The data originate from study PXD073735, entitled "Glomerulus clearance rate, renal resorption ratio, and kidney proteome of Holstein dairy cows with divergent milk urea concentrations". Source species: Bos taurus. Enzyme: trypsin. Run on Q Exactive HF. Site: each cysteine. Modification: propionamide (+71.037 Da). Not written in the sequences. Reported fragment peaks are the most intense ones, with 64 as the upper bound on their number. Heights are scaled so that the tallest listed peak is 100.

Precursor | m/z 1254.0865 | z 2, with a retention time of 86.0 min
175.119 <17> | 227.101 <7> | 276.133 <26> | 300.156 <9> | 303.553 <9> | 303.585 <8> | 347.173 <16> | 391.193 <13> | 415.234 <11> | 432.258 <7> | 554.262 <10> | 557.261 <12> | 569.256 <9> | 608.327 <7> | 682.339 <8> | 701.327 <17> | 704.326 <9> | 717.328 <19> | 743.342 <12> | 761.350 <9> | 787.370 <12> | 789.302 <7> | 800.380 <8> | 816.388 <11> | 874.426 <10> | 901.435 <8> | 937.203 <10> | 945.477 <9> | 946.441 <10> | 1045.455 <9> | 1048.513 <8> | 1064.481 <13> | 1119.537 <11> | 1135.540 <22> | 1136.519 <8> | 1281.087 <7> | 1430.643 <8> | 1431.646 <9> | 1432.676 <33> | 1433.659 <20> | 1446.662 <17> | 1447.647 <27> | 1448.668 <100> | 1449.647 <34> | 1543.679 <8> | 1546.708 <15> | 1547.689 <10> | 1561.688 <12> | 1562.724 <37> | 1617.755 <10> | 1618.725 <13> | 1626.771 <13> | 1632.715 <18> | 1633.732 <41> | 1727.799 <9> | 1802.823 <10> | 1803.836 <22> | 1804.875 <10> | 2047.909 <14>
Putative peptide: AGFALDEGLANP(+15.99)TDAFTVFYSER
How sure: 65%
Observed mass: 2506.158 Da
Peak labels:
175.119 <17> <y1> | 227.101 <7> <?> | 276.133 <26> <b3> | 300.156 <9> <int ALD> | 303.553 <9> <?> | 303.585 <8> <?> | 347.173 <16> <b4> | 391.193 <13> <y3> | 415.234 <11> <?> | 432.258 <7> <?> | 554.262 <10> <y4> | 557.261 <12> <?> | 569.256 <9> <?> | 608.327 <7> <?> | 682.339 <8> <?> | 701.327 <17> <y5> | 704.326 <9> <b7> | 717.328 <19> <?> | 743.342 <12> <b8-H2O> | 761.350 <9> <b8> | 787.370 <12> <?> | 789.302 <7> <?> | 800.380 <8> <y6> | 816.388 <11> <?> | 874.426 <10> <b9> | 901.435 <8> <y7> | 937.203 <10> <?> | 945.477 <9> <b10> | 946.441 <10> <?> | 1045.455 <9> <?> | 1048.513 <8> <y8> | 1064.481 <13> <?> | 1119.537 <11> <y9> | 1135.540 <22> <?> | 1136.519 <8> <?> | 1281.087 <7> <?> | 1430.643 <8> <y12-H2O> | 1431.646 <9> <y12-NH3> | 1432.676 <33> <?> | 1433.659 <20> <?> | 1446.662 <17> <?> | 1447.647 <27> <?> | 1448.668 <100> <y12> | 1449.647 <34> <?> | 1543.679 <8> <?> | 1546.708 <15> <?> | 1547.689 <10> <?> | 1561.688 <12> <?> | 1562.724 <37> <y13> | 1617.755 <10> <?> | 1618.725 <13> <?> | 1626.771 <13> <?> | 1632.715 <18> <?> | 1633.732 <41> <y14> | 1727.799 <9> <?> | 1802.823 <10> <?> | 1803.836 <22> <y16> | 1804.875 <10> <?> | 2047.909 <14> <y18>